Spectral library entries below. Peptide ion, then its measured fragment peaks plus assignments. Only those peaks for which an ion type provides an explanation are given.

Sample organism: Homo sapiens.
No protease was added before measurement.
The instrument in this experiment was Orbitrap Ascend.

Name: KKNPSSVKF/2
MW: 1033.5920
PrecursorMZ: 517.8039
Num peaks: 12
166.086 10 y1
257.198 8 b2
294.181 28 y2
371.241 6 b3
642.359 9 b6
664.367 38 y6
723.416 9 b7-H2O
724.405 13 b7-NH3
741.427 85 b7
778.408 32 y7
869.522 100 b8
906.509 35 y8
Chance of being right: 0.99

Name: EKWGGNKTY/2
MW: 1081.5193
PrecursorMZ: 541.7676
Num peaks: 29
136.076 10 imm Y
159.092 6 imm W
182.081 14 y1
230.150 2 a2
240.135 46 b2-H2O
243.146 2 internal-NK
258.145 4 b2
265.118 4 y2-H2O
283.128 12 y2
357.188 4 internal-GGNK
401.213 2 internal-GNKT
404.684 3 y7-NH3^2
413.198 2 y7^2
415.171 2 internal-WGGN
426.213 4 b3-H2O
444.224 11 b3
582.286 5 y5
621.301 2 y6-H2O
639.311 22 y6
654.305 2 b6-H2O
782.396 10 b7-H2O
800.406 9 b7
807.378 2 y7-H2O
808.368 7 y7-NH3
825.390 59 y7
883.442 23 b8-H2O
901.451 16 b8
953.482 13 y8
1082.525 100 prec
Chance of being right: 0.99

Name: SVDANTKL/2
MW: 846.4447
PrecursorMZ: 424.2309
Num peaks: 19
114.091 6 y1-H2O
132.102 6 y1
159.077 3 internal-DA-CO
159.113 100 a2
186.088 3 internal-AN
187.072 2 internal-DA
187.108 9 b2
212.139 3 internal-TK-H2O
230.150 9 internal-TK
260.197 9 y2
301.115 2 internal-DAN
361.244 3 y3
402.162 14 internal-DANT
475.289 4 y4
546.324 8 y5
643.344 5 y6-H2O
661.352 65 y6
716.367 3 b7
847.450 6 prec
Chance of being right: 0.99

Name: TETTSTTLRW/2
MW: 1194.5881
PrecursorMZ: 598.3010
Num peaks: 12
203.103 37 a2
231.098 24 b2
314.135 4 b3-H2O
332.145 5 b3
361.199 4 y2
474.284 3 y3
575.329 10 y4
676.378 21 y5
763.410 41 y6
864.459 32 y7
965.506 100 y8
991.499 4 b9
Chance of being right: 0.99

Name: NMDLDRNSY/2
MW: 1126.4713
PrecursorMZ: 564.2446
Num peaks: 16
136.076 13 imm Y
182.082 12 y1
218.096 14 a2
229.063 5 b2-NH3
246.091 10 b2
247.074 2 internal-MD
269.113 4 y2
361.118 4 b3
539.260 10 y4
555.725 2 prec-NH3^2
654.285 11 y5
767.369 25 y6
864.387 6 y7-H2O
882.396 100 y7
946.409 3 b8
1013.438 5 y8
Chance of being right: 0.99